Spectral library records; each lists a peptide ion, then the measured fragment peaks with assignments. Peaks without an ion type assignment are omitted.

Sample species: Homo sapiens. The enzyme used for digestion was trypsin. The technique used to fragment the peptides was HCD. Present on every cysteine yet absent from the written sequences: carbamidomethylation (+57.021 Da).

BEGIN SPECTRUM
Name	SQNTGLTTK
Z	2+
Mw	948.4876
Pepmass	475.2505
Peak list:
101.071 <2> [imm(Q)],
129.102 <17> [y1-H2O],
130.086 <7> [y1-NH3],
147.112 <15> [y1],
188.103 <7> [a2],
198.087 <3> [b2-H2O],
199.071 <15> [b2-NH3],
216.097 <67> [b2],
248.159 <14> [y2],
272.158 <2> [internal TGL],
273.118 <3> [internal NTG],
313.111 <3> [b3-NH3],
330.140 <6> [b3],
349.207 <24> [y3],
422.728 <9> [y8-H2O 2+],
462.288 <2> [y4],
466.239 <2> [prec-H2O 2+],
466.738 <3> [prec-NH3 2+],
519.314 <23> [y5],
620.359 <26> [y6],
716.391 <13> [y7-H2O],
717.378 <22> [y7-NH3],
734.401 <100> [y7],
845.432 <17> [y8-NH3]
END SPECTRUM
Certainty: 99%

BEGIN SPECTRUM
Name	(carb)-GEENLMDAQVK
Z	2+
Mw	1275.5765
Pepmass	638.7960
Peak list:
129.102 <18> [y1-H2O],
130.086 <17> [y1-NH3],
147.113 <28> [y1],
159.076 <27> [internal DA-CO],
187.071 <65> [internal DA],
200.103 <11> [internal AQ],
200.139 <14> [internal NL-CO],
226.082 <23> [internal EN-H2O],
228.134 <13> [internal NL],
230.077 <40> [b2],
241.082 <14> [internal EE-H2O],
244.092 <24> [internal EN],
246.181 <39> [y2],
247.074 <13> [internal MD],
259.093 <15> [internal EE],
315.130 <31> [internal DAQ],
318.112 <9> [internal MDA],
355.125 <12> [internal EEN-H2O],
356.229 <16> [y3-H2O],
357.213 <21> [y3-NH3],
359.120 <26> [b3],
359.176 <6> [internal NLM],
360.159 <7> [internal LMD],
373.135 <13> [internal EEN],
374.240 <18> [y3],
414.199 <11> [internal DAQV],
431.198 <6> [internal LMDA],
445.276 <55> [y4],
446.170 <33> [internal MDAQ],
456.137 <6> [b4-NH3],
473.163 <16> [b4],
560.304 <69> [y5],
569.223 <6> [b5-NH3],
586.247 <18> [b5],
691.344 <100> [y6],
804.428 <37> [y7],
918.470 <36> [y8],
1029.510 <6> [y9-H2O],
1030.496 <10> [y9-NH3]
END SPECTRUM
Certainty: 99%

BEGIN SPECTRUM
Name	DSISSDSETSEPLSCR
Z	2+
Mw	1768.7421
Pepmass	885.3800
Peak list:
175.071 <5> [a2],
175.119 <4> [y1],
201.124 <7> [internal SI],
203.066 <6> [b2],
288.156 <8> [a3],
298.140 <31> [b3-H2O],
316.149 <5> [b3],
335.149 <7> [y2],
385.172 <9> [b4-H2O],
403.182 <21> [b4],
422.183 <21> [y3],
472.209 <6> [b5-H2O],
632.318 <100> [y5],
761.361 <24> [y6],
848.393 <31> [y7],
949.442 <54> [y8],
1078.484 <13> [y9],
1165.513 <34> [y10],
1280.552 <26> [y11],
1367.582 <42> [y12],
1436.604 <10> [y13-H2O],
1454.611 <28> [y13]
END SPECTRUM
Certainty: 99%

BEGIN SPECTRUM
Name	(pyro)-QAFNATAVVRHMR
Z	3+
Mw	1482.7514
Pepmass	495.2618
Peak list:
110.072 <4> [imm(H)],
120.082 <100> [imm(F)],
155.083 <13> [a2],
175.120 <10> [y1],
183.078 <7> [b2],
234.124 <3> [internal FN-CO],
262.120 <14> [internal FN],
300.164 <2> [y4 2+],
302.153 <3> [a3],
306.160 <3> [y2],
330.146 <4> [b3],
349.698 <3> [y5 2+],
399.232 <8> [y6 2+],
416.192 <2> [a4],
426.240 <2> [y7-NH3 2+],
434.753 <39> [y7 2+],
443.219 <5> [y3],
444.187 <5> [b4],
476.766 <3> [y8-NH3 2+],
485.277 <58> [y8 2+],
489.588 <3> [prec-NH3 3+],
511.791 <8> [y9-H2O 2+],
512.285 <8> [y9-NH3 2+],
515.228 <10> [b5],
520.796 <80> [y9 2+],
568.810 <5> [y10-H2O 2+],
569.305 <55> [y10-NH3 2+],
577.818 <80> [y10 2+],
582.294 <2> [y4-NH3],
642.839 <17> [y11-NH3 2+],
643.341 <17> [y11-NH3 2+ isotope],
651.351 <11> [y11 2+],
681.366 <6> [y5-NH3],
780.432 <4> [y6-NH3],
851.469 <3> [y7-NH3]
END SPECTRUM
Certainty: 99%

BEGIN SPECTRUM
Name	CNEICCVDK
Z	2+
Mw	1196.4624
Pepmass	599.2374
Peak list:
129.103 <40> [y1-H2O],
130.087 <14> [y1-NH3],
133.043 <82> [a1],
147.113 <29> [y1],
244.092 <5> [internal NE],
257.071 <4> [b2-H2O],
258.055 <34> [b2-NH3],
262.140 <46> [y2],
275.081 <55> [b2],
321.068 <18> [internal CC],
361.208 <21> [y3],
375.135 <5> [internal CVD],
386.115 <5> [b3-H2O],
387.097 <25> [b3-NH3],
404.125 <58> [b3],
420.139 <12> [internal CCV],
517.213 <5> [b4],
521.240 <45> [y4],
664.244 <7> [y5-NH3],
681.271 <100> [y5],
794.355 <56> [y6],
923.392 <50> [y7],
1037.442 <12> [y8]
END SPECTRUM
Certainty: 99%